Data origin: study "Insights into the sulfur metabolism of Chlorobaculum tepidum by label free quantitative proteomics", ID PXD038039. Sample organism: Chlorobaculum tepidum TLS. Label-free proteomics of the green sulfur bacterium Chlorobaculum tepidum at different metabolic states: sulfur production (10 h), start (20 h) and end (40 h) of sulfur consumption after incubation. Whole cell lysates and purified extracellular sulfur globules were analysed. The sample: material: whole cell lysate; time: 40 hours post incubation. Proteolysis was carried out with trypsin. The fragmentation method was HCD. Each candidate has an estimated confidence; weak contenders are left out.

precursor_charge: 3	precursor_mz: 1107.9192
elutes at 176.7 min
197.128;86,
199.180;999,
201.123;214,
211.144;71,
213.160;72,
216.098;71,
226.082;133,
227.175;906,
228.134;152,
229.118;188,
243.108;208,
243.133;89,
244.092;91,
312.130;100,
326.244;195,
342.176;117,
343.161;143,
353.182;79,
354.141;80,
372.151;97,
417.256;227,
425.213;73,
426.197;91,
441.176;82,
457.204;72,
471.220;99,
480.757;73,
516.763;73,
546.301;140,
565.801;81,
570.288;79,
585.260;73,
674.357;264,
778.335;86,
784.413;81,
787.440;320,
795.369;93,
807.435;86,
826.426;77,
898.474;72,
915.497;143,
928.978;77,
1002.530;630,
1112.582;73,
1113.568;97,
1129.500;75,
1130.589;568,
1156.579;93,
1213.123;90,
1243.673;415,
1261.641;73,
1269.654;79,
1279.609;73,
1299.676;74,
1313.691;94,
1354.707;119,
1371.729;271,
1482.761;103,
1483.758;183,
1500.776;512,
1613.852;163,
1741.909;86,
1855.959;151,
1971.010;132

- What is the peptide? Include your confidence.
  LIVENQSLLNNLDNQIEQLQSQLQENRK
Posterior probability: 99%

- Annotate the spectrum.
  199.180,a2
201.123,internal-SL
213.160,internal-IV
216.098,internal-QS
226.082,internal-EN-H2O
227.175,b2
228.134,internal-LN
229.118,internal-VE
243.108,internal-NQ
243.133,internal-IE
244.092,internal-EN
326.244,b3
342.176,internal-LNN
343.161,internal-VEN
354.141,internal-ENQ-H2O
372.151,internal-ENQ
417.256,y3
457.204,internal-NNLD
471.220,internal-VENQ
546.301,y4
565.801,y9 2+
674.357,y5
784.413,b7
787.440,y6
807.435,y13 2+
898.474,y7-NH3
915.497,y7
1002.530,y8
1112.582,y9-H2O
1113.568,y9-NH3
1130.589,y9
1156.579,y19 2+
1213.123,y20 2+
1243.673,y10
1269.654,y21 2+
1354.707,y11-NH3
1371.729,y11
1482.761,y12-H2O
1483.758,y12-NH3
1500.776,y12
1613.852,y13
1741.909,y14
1855.959,y15

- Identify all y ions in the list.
  y3, y4, y5, y6, y7, y8, y9, y10, y11, y12, y13, y14, y15, y19, y20 and y21.